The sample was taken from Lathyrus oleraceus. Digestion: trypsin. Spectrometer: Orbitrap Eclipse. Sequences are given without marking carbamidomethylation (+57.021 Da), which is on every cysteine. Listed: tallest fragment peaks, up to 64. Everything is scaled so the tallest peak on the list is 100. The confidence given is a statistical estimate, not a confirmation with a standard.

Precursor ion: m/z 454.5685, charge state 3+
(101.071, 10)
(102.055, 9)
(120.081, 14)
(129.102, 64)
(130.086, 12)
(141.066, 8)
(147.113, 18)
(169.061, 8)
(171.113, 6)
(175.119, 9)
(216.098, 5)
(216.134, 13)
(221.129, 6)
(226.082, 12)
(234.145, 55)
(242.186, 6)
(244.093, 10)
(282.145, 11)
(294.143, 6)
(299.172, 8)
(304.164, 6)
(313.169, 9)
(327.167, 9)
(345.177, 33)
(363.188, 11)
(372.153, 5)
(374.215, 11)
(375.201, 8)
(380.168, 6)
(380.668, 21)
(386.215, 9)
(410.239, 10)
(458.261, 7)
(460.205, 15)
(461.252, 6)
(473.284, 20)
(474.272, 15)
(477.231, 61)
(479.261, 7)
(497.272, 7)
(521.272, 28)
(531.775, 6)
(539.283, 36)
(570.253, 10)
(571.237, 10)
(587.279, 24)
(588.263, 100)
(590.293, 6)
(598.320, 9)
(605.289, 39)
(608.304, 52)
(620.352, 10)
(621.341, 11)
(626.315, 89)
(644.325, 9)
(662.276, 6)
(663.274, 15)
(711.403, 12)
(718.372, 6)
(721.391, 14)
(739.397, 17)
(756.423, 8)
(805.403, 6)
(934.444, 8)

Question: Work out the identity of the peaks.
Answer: y5-NH3 (588.263), b6-H2O (626.315), y1-H2O (129.102), y4 (477.231), y2 (234.145), y5 (605.289), b5-H2O (539.283), y3-H2O (345.177), y5-H2O (587.279), y1 (147.113), b7-H2O (739.397), y4-NH3 (460.205), y2-H2O (216.134), int NE-H2O (226.082), y1-NH3 (130.086), y3 (363.188), b3-H2O (282.145), b4-H2O (410.239), int NE (244.093), Imm-Q (101.071), b6 (644.325), a1 (102.055), b2-H2O (169.061), y8 (934.444), int LKES (458.261), y5-H2O(2+) (294.143), int LK (242.186), int GL (171.113), y7 (805.403), y9(2+) (531.775), y6 (718.372), int QNE (372.153), int NE-CO (216.098)

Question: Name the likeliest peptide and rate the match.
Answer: EGLKESLQNESK - 0.99

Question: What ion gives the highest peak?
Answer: Assignment for m/z 588.263: y5-NH3, i.e. the last 5 residues (QNESK), charge 1+ after loss of ammonia.

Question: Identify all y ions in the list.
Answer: y1, y2, y3, y4, y5, y6, y7, y8 and y9.